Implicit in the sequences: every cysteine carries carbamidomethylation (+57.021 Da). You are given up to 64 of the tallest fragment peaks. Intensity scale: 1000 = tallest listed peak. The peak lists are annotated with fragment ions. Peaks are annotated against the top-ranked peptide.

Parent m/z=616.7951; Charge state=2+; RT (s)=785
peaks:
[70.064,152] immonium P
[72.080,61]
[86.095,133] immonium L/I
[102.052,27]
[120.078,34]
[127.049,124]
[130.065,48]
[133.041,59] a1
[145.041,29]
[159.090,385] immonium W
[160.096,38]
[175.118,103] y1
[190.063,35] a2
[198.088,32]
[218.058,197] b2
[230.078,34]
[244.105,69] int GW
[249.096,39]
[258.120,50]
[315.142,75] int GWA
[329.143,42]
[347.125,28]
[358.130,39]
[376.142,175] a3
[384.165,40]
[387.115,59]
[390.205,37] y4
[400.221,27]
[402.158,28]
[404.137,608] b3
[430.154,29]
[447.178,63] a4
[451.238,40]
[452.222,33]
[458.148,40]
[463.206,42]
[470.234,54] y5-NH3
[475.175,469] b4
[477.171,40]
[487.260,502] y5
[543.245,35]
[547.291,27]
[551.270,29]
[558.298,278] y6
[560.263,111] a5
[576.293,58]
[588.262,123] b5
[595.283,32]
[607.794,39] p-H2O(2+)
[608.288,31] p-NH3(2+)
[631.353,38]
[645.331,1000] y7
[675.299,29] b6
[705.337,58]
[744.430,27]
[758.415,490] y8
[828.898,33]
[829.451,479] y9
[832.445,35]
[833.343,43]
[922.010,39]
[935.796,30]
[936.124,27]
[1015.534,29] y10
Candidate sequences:
1) CGWAISAPGSAR (very high, 99%)
Calculated monoisotopic mass: 1231.5768 Da | Intensity explained: 79% | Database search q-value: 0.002 | Observed mass: 1231.576 Da | Stretches of unproven order: C1-G2, G9-A11

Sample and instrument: The sample was prepared from Sus scrofa domesticus. Experimental condition: strain: Large White x Landrace crossbred sows; time: day 6 after onset of estrus or insemination; method: Agilent 6550 Q-TOF, reversed-phase C18, positive ESI, auto MS/MS. Enzyme used for proteolysis: trypsin. Which fragmentation method? CID.